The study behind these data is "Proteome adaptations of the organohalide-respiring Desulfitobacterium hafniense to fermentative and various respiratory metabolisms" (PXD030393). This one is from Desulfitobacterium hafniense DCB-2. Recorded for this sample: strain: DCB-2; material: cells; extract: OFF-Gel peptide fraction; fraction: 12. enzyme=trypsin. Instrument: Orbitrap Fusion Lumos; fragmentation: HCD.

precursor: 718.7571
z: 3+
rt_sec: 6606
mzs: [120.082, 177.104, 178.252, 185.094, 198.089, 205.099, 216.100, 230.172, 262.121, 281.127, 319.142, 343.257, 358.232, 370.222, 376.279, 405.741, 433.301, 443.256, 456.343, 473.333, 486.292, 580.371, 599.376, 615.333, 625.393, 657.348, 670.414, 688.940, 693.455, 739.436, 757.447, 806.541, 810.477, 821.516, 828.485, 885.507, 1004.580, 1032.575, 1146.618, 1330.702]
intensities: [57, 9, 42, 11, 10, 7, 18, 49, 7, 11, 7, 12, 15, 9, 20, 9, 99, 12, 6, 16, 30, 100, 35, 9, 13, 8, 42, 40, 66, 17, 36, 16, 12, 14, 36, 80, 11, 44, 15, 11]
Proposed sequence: (tmt)-QQLASAGFNTTILFGK(tmt)
Estimated probability: 99%
Other possibilities: none
Modifications: a TMT 6/10/11-plex tag on the N-terminus and a TMT 6/10/11-plex tag on K16
Monoisotopic mass: 2153.2250 Da
Share of listed intensity explained: 80%
Bonds covered: 14 of 15
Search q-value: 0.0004
Protein: DUF362 domain-containing protein (Dhaf_0920, B8FY96)
Precursor neutral mass: 2153.249 Da
Order not fixed by the main ion series: none
Fragment ions: {"immonium F": 120.082, "int GF-CO": 177.104, "int NT-H2O": 198.089, "int GF": 205.099, "int NT": 216.100, "tag ion": 230.172, "int FN": 262.121, "int GFN": 319.142, "b1+": 358.232, "y1+": 376.279, "y2+": 433.301, "b2+": 486.292, "y3+": 580.371, "b3+": 599.376, "b4+": 670.414, "y4+": 693.455, "b5-H2O+": 739.436, "b5+": 757.447, "y5+": 806.541, "b6-H2O+": 810.477, "b6+": 828.485, "b7+": 885.507, "a8+": 1004.580, "b8+": 1032.575, "b9+": 1146.618, "b11-H2O+": 1330.702}